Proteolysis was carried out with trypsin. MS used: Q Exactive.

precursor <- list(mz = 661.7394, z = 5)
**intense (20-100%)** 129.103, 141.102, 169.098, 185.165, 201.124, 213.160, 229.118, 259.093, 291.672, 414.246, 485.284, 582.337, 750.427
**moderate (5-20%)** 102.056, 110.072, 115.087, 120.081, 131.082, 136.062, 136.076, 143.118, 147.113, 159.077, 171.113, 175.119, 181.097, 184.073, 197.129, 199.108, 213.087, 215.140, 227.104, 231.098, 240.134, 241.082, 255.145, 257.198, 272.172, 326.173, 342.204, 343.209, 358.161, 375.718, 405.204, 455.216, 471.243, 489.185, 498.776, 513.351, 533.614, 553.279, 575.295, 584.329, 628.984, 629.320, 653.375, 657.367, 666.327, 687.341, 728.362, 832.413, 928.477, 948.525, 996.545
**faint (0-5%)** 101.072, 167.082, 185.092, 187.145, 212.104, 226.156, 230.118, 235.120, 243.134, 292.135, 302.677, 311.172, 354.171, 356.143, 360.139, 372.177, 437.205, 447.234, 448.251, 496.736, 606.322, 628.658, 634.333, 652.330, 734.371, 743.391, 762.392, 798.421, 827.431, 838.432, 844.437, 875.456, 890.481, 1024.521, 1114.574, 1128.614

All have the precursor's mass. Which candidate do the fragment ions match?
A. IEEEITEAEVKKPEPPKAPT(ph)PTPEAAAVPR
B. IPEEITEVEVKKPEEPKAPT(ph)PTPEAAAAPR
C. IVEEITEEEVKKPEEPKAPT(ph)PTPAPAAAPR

Candidate C. How many b and y ions match? 6 for A, 6 for B and 16 for C.

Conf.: highly likely
Fragment annotation: 175.119 -> y1; 272.172 -> y2; 343.209 -> y3; 414.246 -> y4; 485.284 -> y5; 582.337 -> y6; 291.672 -> y6 2+; 653.375 -> y7; 750.427 -> y8; 375.718 -> y8 2+; 948.525 -> y10; 213.160 -> b2; 342.204 -> b3; 471.243 -> b4; 584.329 -> b5; 827.431 -> b14 2+; 255.145 -> y2-NH3; 1128.614 -> y12-H3PO4; 890.481 -> y18-H3PO4 2+; 185.165 -> a2; 141.102 -> int AP-CO; 169.098 -> int AP; 171.113 -> int PT-CO; 181.097 -> int PT-H2O; 187.145 -> int IT-CO; 197.129 -> int IT-H2O; 199.108 -> int PT; 201.124 -> int VE-CO; 213.087 -> int TE-H2O; 215.140 -> int IT; 226.156 -> int KP; 227.104 -> int PE; 229.118 -> int VE; 231.098 -> int TE; 240.134 -> int APA; 241.082 -> int EE-H2O; 243.134 -> int EI; 257.198 -> int KK; 259.093 -> int EE; 311.172 -> int APAA; 356.143 -> int PEE; 358.161 -> int VEE; 360.139 -> int TEE; 372.177 -> int EEI; 489.185 -> int TEEE; 652.330 -> int PEEPKA; 102.056 -> immonium E